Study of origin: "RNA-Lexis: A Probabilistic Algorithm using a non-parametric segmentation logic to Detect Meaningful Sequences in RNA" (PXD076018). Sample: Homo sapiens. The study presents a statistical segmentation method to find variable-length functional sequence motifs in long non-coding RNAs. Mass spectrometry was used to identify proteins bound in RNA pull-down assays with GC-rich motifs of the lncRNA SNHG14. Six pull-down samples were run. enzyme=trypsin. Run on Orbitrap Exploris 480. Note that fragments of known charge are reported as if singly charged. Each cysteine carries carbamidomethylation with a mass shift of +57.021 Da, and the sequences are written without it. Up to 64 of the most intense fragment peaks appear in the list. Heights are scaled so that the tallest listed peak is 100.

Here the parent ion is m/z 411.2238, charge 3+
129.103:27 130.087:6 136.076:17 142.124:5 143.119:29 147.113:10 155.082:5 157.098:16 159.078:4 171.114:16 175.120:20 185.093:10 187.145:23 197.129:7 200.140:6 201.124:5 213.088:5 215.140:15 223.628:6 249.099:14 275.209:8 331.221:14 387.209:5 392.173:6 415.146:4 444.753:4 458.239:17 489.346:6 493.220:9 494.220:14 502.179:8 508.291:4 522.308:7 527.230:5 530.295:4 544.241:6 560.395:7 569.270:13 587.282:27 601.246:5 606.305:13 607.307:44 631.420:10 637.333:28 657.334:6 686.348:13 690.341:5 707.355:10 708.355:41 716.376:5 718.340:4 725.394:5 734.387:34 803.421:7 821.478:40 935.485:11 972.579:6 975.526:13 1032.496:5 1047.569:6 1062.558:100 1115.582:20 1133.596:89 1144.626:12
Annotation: 129.103: y(1)-H2O, 157.098: a(2), 1144.626: y(11), 147.113: y(1), 185.093: b(2), 631.420: y(6), 502.179: b(5), 275.209: y(2), 489.346: y(4), 130.087: y(1)-NH3, 1047.569: y(10), 601.246: b(6)
Candidates, best first:
* SPDSDVAATLKK	0.90
PTMs: none; Chemical formula: C52H90N14O20; Calculated monoisotopic mass: 1230.6456 Da; Mass error: +3.2 ppm; Share of listed intensity explained: 13%; Cleavages seen: 7 of 11; Measured neutral mass: 1230.650 Da